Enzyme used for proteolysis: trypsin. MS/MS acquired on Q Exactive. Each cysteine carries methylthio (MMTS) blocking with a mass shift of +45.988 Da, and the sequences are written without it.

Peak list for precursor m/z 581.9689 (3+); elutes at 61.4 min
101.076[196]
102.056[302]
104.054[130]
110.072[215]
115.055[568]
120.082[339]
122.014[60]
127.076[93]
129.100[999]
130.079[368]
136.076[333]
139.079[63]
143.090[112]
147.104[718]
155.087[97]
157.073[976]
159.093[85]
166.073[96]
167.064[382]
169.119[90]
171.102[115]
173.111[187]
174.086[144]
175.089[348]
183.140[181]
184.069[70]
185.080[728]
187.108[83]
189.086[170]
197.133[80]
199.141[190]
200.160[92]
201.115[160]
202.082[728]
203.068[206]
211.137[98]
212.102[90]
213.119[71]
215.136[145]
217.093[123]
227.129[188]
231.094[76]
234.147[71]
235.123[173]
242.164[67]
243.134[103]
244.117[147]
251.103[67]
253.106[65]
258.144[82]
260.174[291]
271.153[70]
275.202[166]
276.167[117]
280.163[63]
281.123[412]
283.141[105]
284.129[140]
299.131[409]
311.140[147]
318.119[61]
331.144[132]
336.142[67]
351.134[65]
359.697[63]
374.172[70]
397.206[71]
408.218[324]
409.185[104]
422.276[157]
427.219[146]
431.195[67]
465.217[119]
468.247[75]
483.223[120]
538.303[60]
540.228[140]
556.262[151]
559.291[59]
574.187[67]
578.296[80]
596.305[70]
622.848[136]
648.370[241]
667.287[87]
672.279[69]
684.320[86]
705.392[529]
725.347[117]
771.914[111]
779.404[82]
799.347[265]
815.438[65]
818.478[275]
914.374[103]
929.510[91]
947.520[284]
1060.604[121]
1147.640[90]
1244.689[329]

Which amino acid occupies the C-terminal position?
K = lysine.

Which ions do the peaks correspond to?
102.056 is imm E, 120.082 is imm F, 174.086 is a2+, 184.069 is b2-H2O+, 202.082 is b2+, 281.123 is b3-H2O+, 299.131 is b3+, 374.172 is internal-PEF, 397.206 is internal-ELGP, 422.276 is y3+, 427.219 is internal-PSIE, 431.195 is internal-GPEF, 483.223 is internal-PSNPS, 596.305 is internal-PSNPSI, 622.848 is y11++, 648.370 is y5+, 705.392 is y6+, 771.914 is y14++, 818.478 is y7+, 929.510 is y8-H2O+, 947.520 is y8+, 1060.604 is y9+, 1147.640 is y10+, 1244.689 is y11+

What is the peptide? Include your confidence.
SNPSNPSIELGPEFKK
Posterior probability: 99%
Next best: none close

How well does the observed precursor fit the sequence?
Calc. m/z 581.9686, error +0.5 ppm.

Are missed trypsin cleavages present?
The peptide has 1, after K15.